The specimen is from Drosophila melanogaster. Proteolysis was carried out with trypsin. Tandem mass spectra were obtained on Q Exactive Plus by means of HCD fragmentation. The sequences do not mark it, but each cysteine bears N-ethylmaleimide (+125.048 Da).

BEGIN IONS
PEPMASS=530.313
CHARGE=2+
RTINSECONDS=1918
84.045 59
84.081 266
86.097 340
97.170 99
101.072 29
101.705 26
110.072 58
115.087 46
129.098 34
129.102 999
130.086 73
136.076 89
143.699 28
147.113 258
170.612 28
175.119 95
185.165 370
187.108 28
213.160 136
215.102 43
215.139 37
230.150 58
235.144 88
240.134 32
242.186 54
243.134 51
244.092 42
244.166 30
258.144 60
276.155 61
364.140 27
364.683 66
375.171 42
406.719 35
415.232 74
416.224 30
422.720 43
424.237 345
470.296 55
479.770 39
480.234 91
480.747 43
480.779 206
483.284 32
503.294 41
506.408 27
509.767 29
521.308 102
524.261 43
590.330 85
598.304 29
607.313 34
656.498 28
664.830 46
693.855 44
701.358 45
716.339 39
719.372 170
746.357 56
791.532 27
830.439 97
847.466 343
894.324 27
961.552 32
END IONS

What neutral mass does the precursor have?
A neutral mass of 1058.611 Da follows from (m/z − 1.00728) × 2.

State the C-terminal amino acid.
It is lysine (K).

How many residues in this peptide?
Residue count: 8.

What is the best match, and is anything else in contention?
{"VLKEWKEK": 0.99}

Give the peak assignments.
{"129.10": "y1-18", "185.17": "a2", "424.24": "y6^2+", "847.47": "y6", "86.10": "L/I immonium", "84.08": "K-17 immonium", "147.11": "y1", "480.78": "y7^2+", "719.37": "y5", "213.16": "b2", "521.31": "prec-18^2+", "830.44": "y6-17", "590.33": "y4", "415.23": "y6-18^2+", "130.09": "y1-17", "276.16": "y2", "258.14": "y2-18", "84.05": "E-18 immonium", "470.30": "b4", "242.19": "int LK", "701.36": "y5-18"}

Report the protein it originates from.
Adenylyl cyclase-associated protein (capt, Q9VPX6), residues 486 to 493.

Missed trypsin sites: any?
2, on the C-terminal side of K3 and K6.

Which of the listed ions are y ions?
y1, y2, y4, y5, y6 and y7.

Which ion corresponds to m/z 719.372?
The peak at m/z 719.372 is assigned to y5, which represents the last 5 residues (EWKEK), charge 1+.